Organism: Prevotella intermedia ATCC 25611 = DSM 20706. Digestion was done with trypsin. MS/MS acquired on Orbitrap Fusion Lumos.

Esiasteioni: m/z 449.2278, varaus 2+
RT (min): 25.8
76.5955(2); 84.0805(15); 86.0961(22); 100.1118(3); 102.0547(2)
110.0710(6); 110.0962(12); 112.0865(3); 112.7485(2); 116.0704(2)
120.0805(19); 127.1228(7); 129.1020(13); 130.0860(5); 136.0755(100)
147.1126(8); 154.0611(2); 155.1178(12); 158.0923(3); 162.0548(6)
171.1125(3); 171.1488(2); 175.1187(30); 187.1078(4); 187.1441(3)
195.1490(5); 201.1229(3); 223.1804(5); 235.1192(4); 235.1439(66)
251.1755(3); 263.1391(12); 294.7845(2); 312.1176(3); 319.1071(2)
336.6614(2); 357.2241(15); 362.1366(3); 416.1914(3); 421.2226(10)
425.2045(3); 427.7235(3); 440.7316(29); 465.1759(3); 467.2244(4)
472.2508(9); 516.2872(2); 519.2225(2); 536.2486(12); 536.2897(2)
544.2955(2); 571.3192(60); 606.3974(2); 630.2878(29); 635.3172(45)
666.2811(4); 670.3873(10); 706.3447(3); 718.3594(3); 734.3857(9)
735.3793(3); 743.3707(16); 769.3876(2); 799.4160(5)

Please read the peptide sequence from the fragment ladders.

The precursor ion at m/z 449.2278 carries charge 2+, so its neutral mass is 896.441 Da.

y series, C-terminal end first, starting from the mass of water plus a proton (19.018):
y1 175.1187: +156.1009 = R
y3 421.2226: +246.1039 = a mass that would fit M(+15.99) + V
y4 536.2486: +115.0260 = D
y5 635.3172: +99.0686 = V
y6 734.3857: +99.0685 = V
From the last y ion to the intact peptide (MH+): 163.06 = Y

Sequence with mass gaps: YVVD<gap 246.1039>R.

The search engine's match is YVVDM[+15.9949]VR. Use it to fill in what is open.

246.1039 = M[+15.9949]V (calculated 246.104)
The peptide's calculated mass is 896.443 Da.

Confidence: almost certain, 99%
Annotated peaks:
112.09	immonium R-NH3
136.08	immonium Y
158.09	y1-NH3
175.12	y1
235.14	a2
263.14	b2
357.22	y3-CH4SO
362.14	internal VDM[+15.9949]
421.22	y3
472.25	y4-CH4SO
519.22	y4-NH3
536.25	y4
571.32	y5-CH4SO
635.32	y5
670.39	y6-CH4SO
734.39	y6